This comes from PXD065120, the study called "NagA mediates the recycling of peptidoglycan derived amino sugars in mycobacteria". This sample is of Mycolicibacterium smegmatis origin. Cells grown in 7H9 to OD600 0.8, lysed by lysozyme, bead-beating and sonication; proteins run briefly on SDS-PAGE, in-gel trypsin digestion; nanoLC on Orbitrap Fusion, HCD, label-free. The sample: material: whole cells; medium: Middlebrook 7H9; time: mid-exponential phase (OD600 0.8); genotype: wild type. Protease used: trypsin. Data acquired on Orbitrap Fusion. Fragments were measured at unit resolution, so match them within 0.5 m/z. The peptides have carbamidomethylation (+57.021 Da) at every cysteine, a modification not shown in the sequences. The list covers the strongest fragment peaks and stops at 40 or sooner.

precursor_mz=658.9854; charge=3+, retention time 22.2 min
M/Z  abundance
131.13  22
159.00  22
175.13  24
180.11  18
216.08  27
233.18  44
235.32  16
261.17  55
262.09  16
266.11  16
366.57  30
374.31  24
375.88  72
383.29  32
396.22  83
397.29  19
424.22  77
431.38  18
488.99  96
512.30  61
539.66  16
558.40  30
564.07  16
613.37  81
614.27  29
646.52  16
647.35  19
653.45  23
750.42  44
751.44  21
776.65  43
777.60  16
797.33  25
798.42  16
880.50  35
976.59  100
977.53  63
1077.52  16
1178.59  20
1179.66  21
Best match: SAGAHPYLTTPEHTEHAR
ID confidence: 0.99
Also possible: none
Modifications: none; Monoisotopic mass: 1973.9344 Da; Error: -0.0 ppm; Share of listed intensity explained: 78%; Protein: Luciferase-like domain-containing protein (MSMEG_1513, A0QSK7); Residues: 149-166; Taxon: Mycolicibacterium smegmatis; Stretches of unproven order: S1-A2, A4-H5, P11-E12, H16-A17
Fragment annotation: a_2 = 131.13, b_2 = 159.00, y_1 = 175.13, b_3 = 216.08, b_6++ = 261.17, y_6++ = 375.88, y_3 = 383.29, a_5 = 396.22, b_5 = 424.22, y_11+++ or y_7-H2O++ = 431.38, y_8++ or b_14+++ = 488.99, y_4 = 512.30, y_9++ or b_11-H2O++ = 539.66, y_5 = 613.37, y_5 iso1 = 614.27, y_11++ = 646.52, y_6 = 750.42, y_6 iso1 = 751.44, y_13++ = 776.65, b_8 = 797.33, b_8 iso1 = 798.42, y_15++ = 880.50, y_8 = 976.59, y_8 iso1 = 977.53, y_9 = 1077.52, y_10 = 1178.59